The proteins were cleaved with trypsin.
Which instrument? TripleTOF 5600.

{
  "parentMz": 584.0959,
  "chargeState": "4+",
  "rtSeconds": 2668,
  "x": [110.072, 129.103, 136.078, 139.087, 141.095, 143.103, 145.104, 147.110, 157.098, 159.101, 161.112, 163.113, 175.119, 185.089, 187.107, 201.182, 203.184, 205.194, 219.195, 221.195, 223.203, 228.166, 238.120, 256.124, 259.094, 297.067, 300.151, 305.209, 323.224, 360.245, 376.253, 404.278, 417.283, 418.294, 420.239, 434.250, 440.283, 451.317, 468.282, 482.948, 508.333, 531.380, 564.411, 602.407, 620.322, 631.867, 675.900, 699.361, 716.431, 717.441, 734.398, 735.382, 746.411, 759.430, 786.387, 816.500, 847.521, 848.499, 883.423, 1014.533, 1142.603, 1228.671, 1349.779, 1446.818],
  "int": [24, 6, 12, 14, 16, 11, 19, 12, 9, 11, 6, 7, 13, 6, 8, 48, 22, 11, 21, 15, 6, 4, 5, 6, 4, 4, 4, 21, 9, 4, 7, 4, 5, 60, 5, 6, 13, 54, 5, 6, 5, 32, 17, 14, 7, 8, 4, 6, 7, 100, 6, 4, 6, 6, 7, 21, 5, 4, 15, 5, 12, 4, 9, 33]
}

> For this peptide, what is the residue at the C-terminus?
Lysine, written K.

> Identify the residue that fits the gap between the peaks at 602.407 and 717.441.
Here the gap is 115.034, a match for aspartate (D) with its residue mass of 115.027.

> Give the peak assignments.
y1 +K[+304.2054] at 451.317, y2 +I at 564.411, y8^2 at 631.867, y9 +S at 1349.779, y10 +P at 1446.818, y10^3 at 482.948, y11^2 +A at 759.430, b1 +[+304.2054]-L at 418.294, b2 +I at 531.380, b3 +A at 602.407, b4 +D at 717.441, b5 +V at 816.500, tag ion at 305.209

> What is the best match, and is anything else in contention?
{"[+304.2054]-LIADVAPSAIRENDIK[+304.2054]": "99%"}

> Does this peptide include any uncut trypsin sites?
After R11; 1 in total.